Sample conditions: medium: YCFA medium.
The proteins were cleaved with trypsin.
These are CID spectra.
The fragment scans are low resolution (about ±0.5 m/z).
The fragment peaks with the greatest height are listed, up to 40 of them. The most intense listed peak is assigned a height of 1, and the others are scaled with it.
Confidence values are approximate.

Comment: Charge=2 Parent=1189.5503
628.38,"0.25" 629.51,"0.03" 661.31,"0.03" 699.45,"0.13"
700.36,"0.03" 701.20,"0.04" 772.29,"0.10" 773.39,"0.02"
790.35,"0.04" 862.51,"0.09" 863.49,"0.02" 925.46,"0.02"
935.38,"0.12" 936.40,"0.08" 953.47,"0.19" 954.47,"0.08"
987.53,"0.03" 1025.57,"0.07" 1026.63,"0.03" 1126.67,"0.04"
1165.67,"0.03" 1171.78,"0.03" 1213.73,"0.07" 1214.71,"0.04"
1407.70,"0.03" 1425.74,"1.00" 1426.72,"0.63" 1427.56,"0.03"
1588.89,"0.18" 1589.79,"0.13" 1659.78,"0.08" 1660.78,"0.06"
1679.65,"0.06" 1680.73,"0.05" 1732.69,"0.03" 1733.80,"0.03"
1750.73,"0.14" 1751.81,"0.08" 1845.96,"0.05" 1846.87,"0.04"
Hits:
1. EFQQGEAYPDSTYYAPAAITR, firm
Chemical formula: C107H152N26O36
Error: -0.1 ppm
Explained intensity: 95%
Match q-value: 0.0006
From protein: 5'-nucleotidase (SAMN02745229_03951, A0A1M6FPE3)
Protein positions: 454-474
Neutral mass: 2377.086 Da
Annotation: 628.38 is y6; 629.51 is y6 isotope; 699.45 is y7; 700.36 is y7 isotope; 701.20 is b6-H2O; 772.29 is b7-H2O; 790.35 is b7; 862.51 is y8; 863.49 is y8 isotope; 925.46 is a8; 935.38 is b8-H2O; 953.47 is b8; 954.47 is b8 isotope; 987.53 is y18^2+; 1025.57 is y9; 1026.63 is y9 isotope; 1126.67 is y10; 1165.67 is b10; 1213.73 is y11; 1214.71 is y11 isotope; 1407.70 is y13-H2O; 1425.74 is y13; 1426.72 is y13 isotope; 1588.89 is y14; 1589.79 is y14 isotope; 1659.78 is y15; 1660.78 is y15 isotope; 1679.65 is b14; 1680.73 is b14 isotope; 1732.69 is b15-H2O; 1750.73 is b15; 1751.81 is b15 isotope; 1845.96 is y17; 1846.87 is y17 isotope